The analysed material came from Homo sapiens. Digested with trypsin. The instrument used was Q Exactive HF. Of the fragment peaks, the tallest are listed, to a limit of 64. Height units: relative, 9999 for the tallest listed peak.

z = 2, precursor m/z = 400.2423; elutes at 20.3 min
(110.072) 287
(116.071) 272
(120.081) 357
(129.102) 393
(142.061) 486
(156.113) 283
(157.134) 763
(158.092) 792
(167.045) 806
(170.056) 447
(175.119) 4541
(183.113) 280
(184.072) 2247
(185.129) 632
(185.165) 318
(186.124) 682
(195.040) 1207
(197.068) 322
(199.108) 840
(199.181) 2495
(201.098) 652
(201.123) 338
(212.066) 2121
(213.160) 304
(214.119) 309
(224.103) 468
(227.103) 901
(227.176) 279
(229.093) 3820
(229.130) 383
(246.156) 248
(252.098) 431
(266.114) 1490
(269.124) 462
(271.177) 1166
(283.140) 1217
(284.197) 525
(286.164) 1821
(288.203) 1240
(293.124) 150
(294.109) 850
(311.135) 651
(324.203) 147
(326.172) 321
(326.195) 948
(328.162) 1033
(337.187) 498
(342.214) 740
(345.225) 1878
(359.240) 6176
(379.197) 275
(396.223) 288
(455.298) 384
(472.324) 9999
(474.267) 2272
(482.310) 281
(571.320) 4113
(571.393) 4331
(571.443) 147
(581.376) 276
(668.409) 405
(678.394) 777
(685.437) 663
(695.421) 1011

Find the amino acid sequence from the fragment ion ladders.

For precursor m/z 400.2423 and charge 2+: neutral mass 798.470 Da.

Starting from water plus a proton (19.018), the y series reads from the C-terminus:
y1 175.119: +156.101 = R
y2 288.203: +113.084 = L/I
y3 359.240: +71.037 = A
y4 472.324: +113.084 = L/I
y5 571.393: +99.069 = V
y6 685.437: +114.044 = N
Intact peptide (MH+) less the final y ion: 114.04 = N

b series | from N-terminus | start H+ (1.007):
b2 229.093: +228.086 = a gap that fits M + P, or N + N (order open)
b3 328.162: +99.069 = V

Result: NNVLAIR, 798.471 Da (calculated). The mass differences alone cannot distinguish L from I.

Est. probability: 99%
What each peak is:
  175.119 y1
  288.203 y2
  359.240 y3
  472.324 y4
  571.393 y5
  685.437 y6
  229.093 b2
  328.162 b3
  158.092 y1-NH3
  271.177 y2-NH3
  342.214 y3-NH3
  455.298 y4-NH3
  668.409 y6-NH3
  212.066 b2-NH3
  311.135 b3-NH3
  201.098 a2
  157.134 internal-LA-CO
  185.129 internal-LA
  185.165 internal-VL-CO
  186.124 internal-NV-CO
  213.160 internal-VL
  214.119 internal-NV
  284.197 internal-VLA